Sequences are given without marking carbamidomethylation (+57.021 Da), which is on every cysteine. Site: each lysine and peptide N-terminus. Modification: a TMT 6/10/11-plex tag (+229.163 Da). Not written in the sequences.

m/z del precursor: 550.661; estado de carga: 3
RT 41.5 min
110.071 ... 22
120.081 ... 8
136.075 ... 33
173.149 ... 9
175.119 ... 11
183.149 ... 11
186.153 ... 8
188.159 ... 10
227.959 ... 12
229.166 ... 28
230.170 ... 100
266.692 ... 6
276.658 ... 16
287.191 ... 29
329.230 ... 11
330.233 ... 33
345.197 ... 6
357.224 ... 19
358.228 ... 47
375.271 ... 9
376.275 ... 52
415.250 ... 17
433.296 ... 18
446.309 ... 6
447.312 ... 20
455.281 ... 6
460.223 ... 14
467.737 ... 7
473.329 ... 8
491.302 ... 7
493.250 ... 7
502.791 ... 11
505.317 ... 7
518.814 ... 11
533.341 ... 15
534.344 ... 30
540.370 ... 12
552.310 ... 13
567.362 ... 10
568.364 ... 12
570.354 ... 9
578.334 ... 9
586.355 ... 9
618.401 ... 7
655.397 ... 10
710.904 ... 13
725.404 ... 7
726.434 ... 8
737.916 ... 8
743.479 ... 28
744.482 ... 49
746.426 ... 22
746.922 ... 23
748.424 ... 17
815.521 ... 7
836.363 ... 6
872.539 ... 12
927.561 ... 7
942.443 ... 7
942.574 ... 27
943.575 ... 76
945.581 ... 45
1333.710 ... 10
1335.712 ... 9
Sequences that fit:
1. DDKNTIEK (fairly confident)
Modified residues: only the fixed ones | Chemical formula: C63[13C]12H127N14[15N]3O23 | Theoretical neutral mass: 1648.9604 Da | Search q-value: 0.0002 | Taxon: Drosophila melanogaster | Precursor neutral mass: 1648.961 Da | Order taken from the database: K3-T5
Fragment annotation:
110.071 ... 22 [?]
120.081 ... 8 [?]
136.075 ... 33 [?]
173.149 ... 9 [?]
175.119 ... 11 [?]
183.149 ... 11 [?]
186.153 ... 8 [?]
188.159 ... 10 [?]
227.959 ... 12 [?]
229.166 ... 28 [?]
230.170 ... 100 [tag ion]
266.692 ... 6 [?]
276.658 ... 16 [?]
287.191 ... 29 [?]
329.230 ... 11 [?]
330.233 ... 33 [?]
345.197 ... 6 [b1]
357.224 ... 19 [?]
358.228 ... 47 [?]
375.271 ... 9 [?]
376.275 ... 52 [y1]
415.250 ... 17 [?]
433.296 ... 18 [?]
446.309 ... 6 [?]
447.312 ... 20 [?]
455.281 ... 6 [?]
460.223 ... 14 [b2]
467.737 ... 7 [?]
473.329 ... 8 [?]
491.302 ... 7 [?]
493.250 ... 7 [?]
502.791 ... 11 [?]
505.317 ... 7 [y2]
518.814 ... 11 [?]
533.341 ... 15 [?]
534.344 ... 30 [?]
540.370 ... 12 [?]
552.310 ... 13 [?]
567.362 ... 10 [?]
568.364 ... 12 [?]
570.354 ... 9 [?]
578.334 ... 9 [?]
586.355 ... 9 [?]
618.401 ... 7 [y3]
655.397 ... 10 [?]
710.904 ... 13 [?]
725.404 ... 7 [?]
726.434 ... 8 [?]
737.916 ... 8 [?]
743.479 ... 28 [?]
744.482 ... 49 [?]
746.426 ... 22 [?]
746.922 ... 23 [?]
748.424 ... 17 [?]
815.521 ... 7 [?]
836.363 ... 6 [?]
872.539 ... 12 [?]
927.561 ... 7 [?]
942.443 ... 7 [?]
942.574 ... 27 [?]
943.575 ... 76 [?]
945.581 ... 45 [?]
1333.710 ... 10 [?]
1335.712 ... 9 [?]

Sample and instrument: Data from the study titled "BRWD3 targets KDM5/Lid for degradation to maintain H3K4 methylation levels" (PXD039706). The sample analysed here came from Drosophila melanogaster. The study asks how the Cul4-DDB1 substrate receptor BRWD3 controls H3K4 methylation in Drosophila. Anti-HA immunoprecipitates from embryos expressing BRWD3-HA and from Oregon-R control embryos (three biological replicates each) were TMT-labelled, pooled and analysed together to find BRWD3 interactors. Protein digestion was performed with trypsin. Run on Orbitrap Fusion, fragmented with HCD.